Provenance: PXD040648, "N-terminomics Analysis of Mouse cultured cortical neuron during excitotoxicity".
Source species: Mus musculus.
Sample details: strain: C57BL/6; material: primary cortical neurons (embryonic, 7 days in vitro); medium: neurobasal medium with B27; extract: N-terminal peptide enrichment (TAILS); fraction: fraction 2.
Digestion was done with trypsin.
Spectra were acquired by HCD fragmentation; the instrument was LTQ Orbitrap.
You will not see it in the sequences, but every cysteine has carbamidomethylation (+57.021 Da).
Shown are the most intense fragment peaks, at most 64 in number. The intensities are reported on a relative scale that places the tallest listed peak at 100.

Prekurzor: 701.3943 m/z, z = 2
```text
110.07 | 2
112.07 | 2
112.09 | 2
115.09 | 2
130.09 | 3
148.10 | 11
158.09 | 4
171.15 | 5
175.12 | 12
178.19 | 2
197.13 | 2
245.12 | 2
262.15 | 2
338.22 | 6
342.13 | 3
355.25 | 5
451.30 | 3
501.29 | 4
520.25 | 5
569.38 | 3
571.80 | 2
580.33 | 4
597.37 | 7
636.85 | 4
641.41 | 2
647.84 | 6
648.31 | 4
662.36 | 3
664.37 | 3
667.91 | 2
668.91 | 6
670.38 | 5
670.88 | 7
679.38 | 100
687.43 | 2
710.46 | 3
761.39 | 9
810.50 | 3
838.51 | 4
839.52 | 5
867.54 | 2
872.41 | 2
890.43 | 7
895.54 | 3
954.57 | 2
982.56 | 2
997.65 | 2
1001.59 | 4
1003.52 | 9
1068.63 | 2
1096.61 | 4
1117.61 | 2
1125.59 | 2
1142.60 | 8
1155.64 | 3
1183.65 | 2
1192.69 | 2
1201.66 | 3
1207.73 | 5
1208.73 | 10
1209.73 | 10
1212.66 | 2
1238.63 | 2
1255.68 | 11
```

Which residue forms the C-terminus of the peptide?
R (arginine).

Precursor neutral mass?
1400.774 Da, where the mass equals 2 times (m/z − 1.00728).

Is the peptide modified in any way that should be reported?
Yes. Modification entry: dimethylation on the N-terminus.

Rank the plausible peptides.
[Dimethyl]-TIRLELQGSNSR
P(correct): 90%

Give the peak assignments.
112.09 → imm(R-NH3)
130.09 → b1
158.09 → y1-NH3
175.12 → y1
245.12 → y2-NH3
262.15 → y2
520.25 → y5
571.80 → y10-NH3²⁺
636.85 → y11²⁺
648.31 → y6
761.39 → y7
872.41 → y8-H2O
890.43 → y8
1003.52 → y9
1142.60 → y10-NH3
1255.68 → y11-NH3

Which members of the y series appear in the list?
y1, y2, y5, y6, y7, y8, y9 and y11.

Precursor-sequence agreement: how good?
The error is +0.3 ppm relative to the theoretical m/z of 701.3941.

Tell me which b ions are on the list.
b1.

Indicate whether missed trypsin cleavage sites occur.
The missed-cleavage count is 1, with no cut after R3.